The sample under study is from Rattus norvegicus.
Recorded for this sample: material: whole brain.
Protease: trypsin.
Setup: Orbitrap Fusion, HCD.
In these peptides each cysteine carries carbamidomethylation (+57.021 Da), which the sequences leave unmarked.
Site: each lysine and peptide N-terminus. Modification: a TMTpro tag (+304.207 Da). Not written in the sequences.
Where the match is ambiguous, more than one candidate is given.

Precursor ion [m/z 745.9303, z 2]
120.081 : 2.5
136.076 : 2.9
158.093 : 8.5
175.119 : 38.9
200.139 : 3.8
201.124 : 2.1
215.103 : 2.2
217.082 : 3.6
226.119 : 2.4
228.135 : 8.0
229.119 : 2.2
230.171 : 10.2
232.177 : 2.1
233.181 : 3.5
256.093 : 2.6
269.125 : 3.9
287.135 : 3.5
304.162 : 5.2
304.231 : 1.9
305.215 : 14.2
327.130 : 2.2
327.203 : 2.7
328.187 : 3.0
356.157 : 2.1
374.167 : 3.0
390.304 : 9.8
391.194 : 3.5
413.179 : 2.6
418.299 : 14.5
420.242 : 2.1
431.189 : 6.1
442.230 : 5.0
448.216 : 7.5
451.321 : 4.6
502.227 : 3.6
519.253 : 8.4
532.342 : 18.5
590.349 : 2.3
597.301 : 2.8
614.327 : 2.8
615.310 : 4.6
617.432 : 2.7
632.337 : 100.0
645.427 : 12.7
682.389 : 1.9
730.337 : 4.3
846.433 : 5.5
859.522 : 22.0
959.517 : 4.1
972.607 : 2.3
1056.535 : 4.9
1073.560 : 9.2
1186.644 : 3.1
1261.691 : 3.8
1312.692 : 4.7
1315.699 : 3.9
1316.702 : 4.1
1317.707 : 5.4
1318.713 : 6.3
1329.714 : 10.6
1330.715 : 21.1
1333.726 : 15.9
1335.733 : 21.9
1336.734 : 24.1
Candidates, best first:
1. LNLVDLAGSER (prob. 0.50)
2. INLVDLAGSER (prob. 0.50)
These differ only by I and L, which have the same mass.
Measured neutral mass: 1489.846 Da
Annotation, assuming the first: y1 at 175.12, y2 at 304.16, y3 at 391.19, y4 at 448.22, y5 at 519.25, y6 at 632.34, y8 at 846.43, y9 at 959.52, y10 at 1073.56, b1 at 418.30, b2 at 532.34, b3 at 645.43, b5 at 859.52, b6 at 972.61, y1-NH3 at 158.09, y2-NH3 at 287.14, y3-NH3 at 374.17, y4-NH3 at 431.19, y5-NH3 at 502.23, y6-H2O at 614.33, y6-NH3 at 615.31, y7-NH3 at 730.34, y10-NH3 at 1056.54, a1 at 390.30, a3 at 617.43, internal NL-CO at 200.14, internal DL-CO at 201.12, internal VD at 215.10, internal SE at 217.08, internal NL at 228.14, internal DL at 229.12, internal NLV at 327.20, internal LVD at 328.19, internal NLVD at 442.23, intact tag at 305.22